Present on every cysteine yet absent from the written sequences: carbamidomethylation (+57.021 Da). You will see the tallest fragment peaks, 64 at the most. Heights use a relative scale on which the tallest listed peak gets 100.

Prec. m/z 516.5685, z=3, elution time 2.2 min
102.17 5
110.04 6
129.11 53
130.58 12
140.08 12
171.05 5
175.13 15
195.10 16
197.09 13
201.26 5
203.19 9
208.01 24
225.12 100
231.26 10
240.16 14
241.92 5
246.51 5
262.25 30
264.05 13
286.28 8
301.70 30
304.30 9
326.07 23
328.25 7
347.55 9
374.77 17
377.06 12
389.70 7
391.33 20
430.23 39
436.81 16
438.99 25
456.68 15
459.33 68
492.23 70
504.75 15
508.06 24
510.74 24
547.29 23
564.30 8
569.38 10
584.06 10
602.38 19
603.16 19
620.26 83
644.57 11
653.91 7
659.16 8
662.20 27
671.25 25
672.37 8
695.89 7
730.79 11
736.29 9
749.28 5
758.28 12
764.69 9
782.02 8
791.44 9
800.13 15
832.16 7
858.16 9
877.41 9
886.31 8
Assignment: SHTETDEKQTESR
Estimated confidence: 0.99
Formula: C60H98N20O28; Share of listed intensity explained: 45%; Backbone bonds with an ion: 11 of 12
Explained peaks: b2 at 225.12 | y5 at 620.26 | y4 at 492.23 | y2 at 262.25 | y11^2 at 662.20 | b6 at 671.25 | prec-H2O^3 at 510.74 | b3 at 326.07 | y9^2 at 547.29 | y3 at 391.33 | y6^2 at 374.77 | b7 at 800.13 | y1 at 175.13 | a2 at 197.09 | y12^2 at 730.79 | y7 at 877.41 | b6 13C at 672.37 | Imm-H at 110.04

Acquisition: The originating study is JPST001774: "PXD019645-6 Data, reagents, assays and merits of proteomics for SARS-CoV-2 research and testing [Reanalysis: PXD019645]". Protein cleavage by trypsin. MS instrument: Orbitrap Fusion Lumos. Fragment tolerance: 0.5 m/z.